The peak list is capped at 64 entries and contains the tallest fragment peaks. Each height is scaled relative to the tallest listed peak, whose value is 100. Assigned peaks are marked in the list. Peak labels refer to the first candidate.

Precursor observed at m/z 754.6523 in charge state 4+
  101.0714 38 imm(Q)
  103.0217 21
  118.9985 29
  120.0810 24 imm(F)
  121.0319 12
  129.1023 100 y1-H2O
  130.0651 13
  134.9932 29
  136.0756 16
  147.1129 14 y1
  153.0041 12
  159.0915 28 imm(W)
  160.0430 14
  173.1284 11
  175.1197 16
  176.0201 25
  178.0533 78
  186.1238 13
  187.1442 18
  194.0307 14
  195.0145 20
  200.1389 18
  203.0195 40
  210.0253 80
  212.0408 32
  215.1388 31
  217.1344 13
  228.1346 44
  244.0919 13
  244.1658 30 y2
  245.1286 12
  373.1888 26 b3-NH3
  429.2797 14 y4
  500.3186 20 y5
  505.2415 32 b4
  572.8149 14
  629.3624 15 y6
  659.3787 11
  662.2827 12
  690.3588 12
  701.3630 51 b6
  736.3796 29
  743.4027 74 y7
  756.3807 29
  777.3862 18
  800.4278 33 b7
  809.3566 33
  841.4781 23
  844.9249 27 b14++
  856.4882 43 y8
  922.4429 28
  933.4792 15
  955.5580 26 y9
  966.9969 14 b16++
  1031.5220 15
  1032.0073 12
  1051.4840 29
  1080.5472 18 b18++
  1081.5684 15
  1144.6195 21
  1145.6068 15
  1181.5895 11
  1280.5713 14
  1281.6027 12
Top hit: KFNDPVVQSDMKLWPFQVINEAGKPK (99%)
Chemical formula: C139H215N35O38S | Theoretical neutral mass: 3014.5688 Da | Mass error: +3.7 ppm | Explained intensity: 39% | Bond coverage: 13 of 25

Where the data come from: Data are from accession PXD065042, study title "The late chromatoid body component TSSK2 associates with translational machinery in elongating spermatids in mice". The sample is from Mus musculus. Sample details: strain: C57BL/6; material: testis lysate; treatment: anti-TSSK2 immunoprecipitation; extract: co-immunoprecipitation on Protein G beads. Digestion of the proteins employed trypsin. Instrument: Q Exactive HF; fragmentation: HCD.